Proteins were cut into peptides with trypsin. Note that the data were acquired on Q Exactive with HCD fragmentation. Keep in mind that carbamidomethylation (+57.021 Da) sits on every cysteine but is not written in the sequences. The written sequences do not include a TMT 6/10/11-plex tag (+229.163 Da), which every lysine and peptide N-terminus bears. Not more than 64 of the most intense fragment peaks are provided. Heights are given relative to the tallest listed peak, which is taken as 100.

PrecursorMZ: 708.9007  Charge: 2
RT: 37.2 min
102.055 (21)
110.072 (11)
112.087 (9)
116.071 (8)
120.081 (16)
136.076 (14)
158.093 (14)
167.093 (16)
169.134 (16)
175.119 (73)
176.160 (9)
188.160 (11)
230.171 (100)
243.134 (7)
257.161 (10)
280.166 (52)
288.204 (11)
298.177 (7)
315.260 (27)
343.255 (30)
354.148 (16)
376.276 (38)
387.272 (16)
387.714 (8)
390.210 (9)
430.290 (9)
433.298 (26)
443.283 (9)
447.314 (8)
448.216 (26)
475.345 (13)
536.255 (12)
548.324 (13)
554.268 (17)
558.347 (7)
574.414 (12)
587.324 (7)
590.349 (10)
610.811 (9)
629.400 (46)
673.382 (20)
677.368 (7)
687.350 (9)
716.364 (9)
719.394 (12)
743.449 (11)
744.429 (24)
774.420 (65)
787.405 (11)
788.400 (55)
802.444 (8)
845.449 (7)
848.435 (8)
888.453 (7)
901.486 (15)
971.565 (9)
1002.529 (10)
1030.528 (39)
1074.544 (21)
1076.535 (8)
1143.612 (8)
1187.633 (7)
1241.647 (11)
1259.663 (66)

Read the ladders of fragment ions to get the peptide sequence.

The precursor, m/z 708.9007 with charge state 2+, has neutral mass 1415.787 Da.

y series, C-terminal residue first, counted from water plus a proton (19.018):
y1 175.119: +156.101 = R
y3 387.272: +212.153 = tentatively L/I + V, order unknown
y5 629.400: +242.128 = tentatively E + L/I, order unknown
y6 744.429: +115.029 = D
y ion 1074.544: +330.115 = residues left unassigned
From the last y ion to the whole peptide (MH+): 342.25 = L/I with the terminal +229.16

b ions in order from the N-terminus, measured from a proton (1.007):
b1 343.255: +342.248 = L/I with the terminal +229.16
b2 430.290: +87.035 = S
b3 558.347: +128.057 = Q
b5 788.400: +230.053 = a mass that would fit D + D
b6 901.486: +113.086 = L/I
b7 1030.528: +129.042 = E
b8 1143.612: +113.084 = L/I
Final b -> MH+ less water: 255.17 = tentatively R + V, order unknown

The complement of y 744.429 lies 115.03 from b 558.347: D
The complement of y 175.119 lies 99.07 from b 1143.612: V

Match = LSQDDLEIVR, mass (calc.) = 1415.782 Da. The masses do not tell L from I, so that choice is not read from the ladders.

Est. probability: 99%
Peaks accounted for:
* 102.055 = E immonium
* 112.087 = R-NH3 immonium
* 158.093 = y1-NH3
* 175.119 = y1
* 230.171 = intact tag
* 257.161 = y2-NH3
* 315.260 = a1
* 343.255 = b1
* 387.272 = y3
* 430.290 = b2
* 558.347 = b3
* 629.400 = y5
* 744.429 = y6
* 788.400 = b5
* 901.486 = b6
* 1002.529 = a7
* 1030.528 = b7
* 1074.544 = y9
* 1143.612 = b8